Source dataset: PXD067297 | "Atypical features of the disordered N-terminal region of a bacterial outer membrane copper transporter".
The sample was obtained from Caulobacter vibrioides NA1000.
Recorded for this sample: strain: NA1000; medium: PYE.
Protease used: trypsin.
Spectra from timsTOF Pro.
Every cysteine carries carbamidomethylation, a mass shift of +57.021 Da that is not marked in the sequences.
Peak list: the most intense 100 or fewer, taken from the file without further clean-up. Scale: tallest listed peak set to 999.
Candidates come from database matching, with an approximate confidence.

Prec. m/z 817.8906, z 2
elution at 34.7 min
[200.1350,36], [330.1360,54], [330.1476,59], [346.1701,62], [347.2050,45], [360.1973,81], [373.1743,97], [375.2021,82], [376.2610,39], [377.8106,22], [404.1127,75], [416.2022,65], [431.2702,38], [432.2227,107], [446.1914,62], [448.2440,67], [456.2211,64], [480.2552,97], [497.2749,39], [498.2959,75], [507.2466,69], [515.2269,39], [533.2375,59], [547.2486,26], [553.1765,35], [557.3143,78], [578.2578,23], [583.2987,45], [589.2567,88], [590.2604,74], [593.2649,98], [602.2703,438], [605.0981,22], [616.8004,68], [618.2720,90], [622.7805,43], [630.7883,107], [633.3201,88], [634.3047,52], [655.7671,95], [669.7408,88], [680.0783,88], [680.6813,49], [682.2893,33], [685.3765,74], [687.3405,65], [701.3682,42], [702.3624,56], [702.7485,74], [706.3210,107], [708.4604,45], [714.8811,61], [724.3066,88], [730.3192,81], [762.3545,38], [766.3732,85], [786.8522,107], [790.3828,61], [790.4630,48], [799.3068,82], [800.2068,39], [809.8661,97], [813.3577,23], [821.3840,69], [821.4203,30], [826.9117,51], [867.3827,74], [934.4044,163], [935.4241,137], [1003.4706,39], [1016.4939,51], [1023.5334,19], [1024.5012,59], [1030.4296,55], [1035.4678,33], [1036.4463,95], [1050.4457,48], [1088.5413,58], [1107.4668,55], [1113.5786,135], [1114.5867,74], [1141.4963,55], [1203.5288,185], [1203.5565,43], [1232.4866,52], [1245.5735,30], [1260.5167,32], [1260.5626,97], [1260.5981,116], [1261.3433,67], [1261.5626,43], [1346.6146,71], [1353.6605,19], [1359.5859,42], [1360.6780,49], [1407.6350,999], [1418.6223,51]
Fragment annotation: 347.2050 a3, 360.1973 y3, 375.2021 b3, 432.2227 b4, 583.2987 b6-NH3, 593.2649 y11-H2O^2, 602.2703 y11^2, 630.7883 y12^2, 633.3201 y5, 701.3682 b7, 762.3545 y6, 934.4044 y8, 1035.4678 y9, 1203.5288 y11, 1260.5626 y12, 1261.5626 y12 iso1, 1346.6146 b13, 1407.6350 y13
Peptide call: NIFGPATDGELCANR, probability 0.90
PTMs: only the fixed ones
Mass error: +9.0 ppm
Explained intensity: 36%
Protein match: Glucose-6-phosphate 1-dehydrogenase (zwf, A0A0H3C940)
Protein positions: 356-370
Measured neutral mass: 1633.767 Da
Termini: one end was not made by the enzyme
Residues whose order the peaks leave open: N1-I2, P5-A6, D8-G9, L11-C12, N14-R15